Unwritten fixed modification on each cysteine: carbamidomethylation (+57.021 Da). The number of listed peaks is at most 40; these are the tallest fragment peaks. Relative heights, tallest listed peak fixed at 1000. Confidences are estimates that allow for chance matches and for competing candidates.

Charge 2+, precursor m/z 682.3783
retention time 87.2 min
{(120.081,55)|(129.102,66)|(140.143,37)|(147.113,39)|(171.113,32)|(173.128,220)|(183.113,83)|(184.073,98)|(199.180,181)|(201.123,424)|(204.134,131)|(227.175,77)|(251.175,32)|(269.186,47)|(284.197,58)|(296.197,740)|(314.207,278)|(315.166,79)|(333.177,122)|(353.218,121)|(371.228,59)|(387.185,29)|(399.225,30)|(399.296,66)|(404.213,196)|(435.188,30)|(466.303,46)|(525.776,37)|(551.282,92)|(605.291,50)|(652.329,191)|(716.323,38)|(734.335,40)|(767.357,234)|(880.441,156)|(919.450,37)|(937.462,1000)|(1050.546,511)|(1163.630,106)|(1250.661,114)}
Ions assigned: y9 = 937.462 | b3-H2O = 296.197 | y10 = 1050.546 | b2 = 201.123 | b3 = 314.207 | y7 = 767.357 | a2 = 173.128 | y4 = 404.213 | y6 = 652.329 | internal-IL-CO = 199.180 | y8 = 880.441 | y2 = 204.134 | y3 = 333.177 | y12 = 1250.661 | y11 = 1163.630 | y5 = 551.282 | b2-H2O = 183.113 | y3-H2O = 315.166 | internal-IL = 227.175 | y1-H2O = 129.102 | internal-SILG = 371.228 | internal-ILG = 284.197 | imm(F) = 120.081 | b5-H2O = 466.303 | y1 = 147.113 | y9-H2O = 919.450 | y10^2 = 525.776 | internal-LG = 171.113 | internal-DTFA = 435.188 | internal-LGLD = 399.225 | y4-NH3 = 387.185
Top hit: ISILGLDTFAEGK (0.99)
Modified residues: none | Formula: C62H102N14O20 | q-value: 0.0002 | Protein match: Aconitate hydratase, mitochondrial (A0A0F7SWH2) | Position in protein: 723-735 | Protein's organism: Phaffia rhodozyma | Measured neutral mass: 1362.742 Da | Stretches of unproven order: none

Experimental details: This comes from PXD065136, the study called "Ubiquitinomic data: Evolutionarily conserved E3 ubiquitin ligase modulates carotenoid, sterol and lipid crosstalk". Taxon: Phaffia rhodozyma. Conditions of this sample: strain: CBS 6938; material: cells; time: 12 h culture; extract: K-ε-GG ubiquitin remnant peptide enrichment. The proteins had been digested by trypsin. Instrument = Q Exactive HF-X; fragmentation = HCD.